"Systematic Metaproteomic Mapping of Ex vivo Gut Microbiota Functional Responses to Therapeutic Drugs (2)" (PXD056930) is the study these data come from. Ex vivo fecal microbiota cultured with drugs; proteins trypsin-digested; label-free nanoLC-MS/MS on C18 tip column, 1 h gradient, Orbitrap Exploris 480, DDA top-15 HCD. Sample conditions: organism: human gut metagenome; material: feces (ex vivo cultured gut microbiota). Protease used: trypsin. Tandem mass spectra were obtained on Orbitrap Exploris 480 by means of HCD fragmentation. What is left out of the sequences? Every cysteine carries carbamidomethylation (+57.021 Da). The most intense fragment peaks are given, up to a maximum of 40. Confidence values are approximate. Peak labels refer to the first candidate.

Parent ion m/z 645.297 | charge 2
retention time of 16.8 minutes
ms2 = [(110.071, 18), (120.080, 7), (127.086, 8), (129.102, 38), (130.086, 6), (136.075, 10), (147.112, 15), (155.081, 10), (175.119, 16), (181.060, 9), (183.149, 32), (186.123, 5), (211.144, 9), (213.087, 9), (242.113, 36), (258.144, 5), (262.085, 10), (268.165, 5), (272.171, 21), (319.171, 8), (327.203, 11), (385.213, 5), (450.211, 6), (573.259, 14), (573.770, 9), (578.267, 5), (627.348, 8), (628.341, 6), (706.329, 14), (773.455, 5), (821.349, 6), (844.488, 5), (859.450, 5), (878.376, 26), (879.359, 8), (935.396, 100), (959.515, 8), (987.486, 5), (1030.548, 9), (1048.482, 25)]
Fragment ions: 175.119 (y1), 319.171 (y3), 450.211 (y4), 578.267 (y5), 706.329 (y6), 821.349 (y7), 878.376 (y8), 935.396 (y9), 1048.482 (y10), 242.113 (b3), 127.086 (internal GP-CO), 155.081 (internal GP), 183.149 (internal PL-CO), 211.144 (internal PL), 268.165 (internal GPL)
Ranked matches:
- SGPLGGDQQMGSR (confident)
Mods: none
Theoretical neutral mass: 1288.5830 Da
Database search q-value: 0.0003
Observed mass: 1288.579 Da
Order taken from the database: S1-P3, G11-S12